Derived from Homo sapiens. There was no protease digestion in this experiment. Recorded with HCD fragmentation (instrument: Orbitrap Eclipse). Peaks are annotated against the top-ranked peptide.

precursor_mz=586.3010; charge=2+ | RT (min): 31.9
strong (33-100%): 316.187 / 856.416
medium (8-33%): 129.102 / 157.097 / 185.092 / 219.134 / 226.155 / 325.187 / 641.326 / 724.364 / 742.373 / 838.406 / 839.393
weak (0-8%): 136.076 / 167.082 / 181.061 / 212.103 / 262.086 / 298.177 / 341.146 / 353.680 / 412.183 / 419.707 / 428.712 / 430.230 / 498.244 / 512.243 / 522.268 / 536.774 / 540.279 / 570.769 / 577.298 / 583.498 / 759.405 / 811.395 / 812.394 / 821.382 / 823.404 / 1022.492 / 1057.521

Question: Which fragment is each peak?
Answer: y2+ 219.134 | y3+ 316.187 | y4+ 430.230 | b2+ 226.155 | b5+ 540.279 | b6+ 641.326 | b7+ 742.373 | b8+ 856.416 | b8++ 428.712 | y3-H2O+ 298.177 | b5-H2O+ 522.268 | b7-H2O+ 724.364 | b8-H2O+ 838.406 | b8-NH3+ 839.393 | b8-H2O++ 419.707 | b10-H2O+ 1022.492 | b10-NH3++ 512.243 | precursor-H2O++ 577.298 | internal PS-CO 157.097 | internal PS-H2O 167.082 | internal PS 185.092 | internal NP 212.103 | internal PQD 341.146 | internal PQDA 412.183

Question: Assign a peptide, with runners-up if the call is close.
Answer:
1. KPQDATTNPSL - secure

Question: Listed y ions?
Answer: y2, y3 and y4.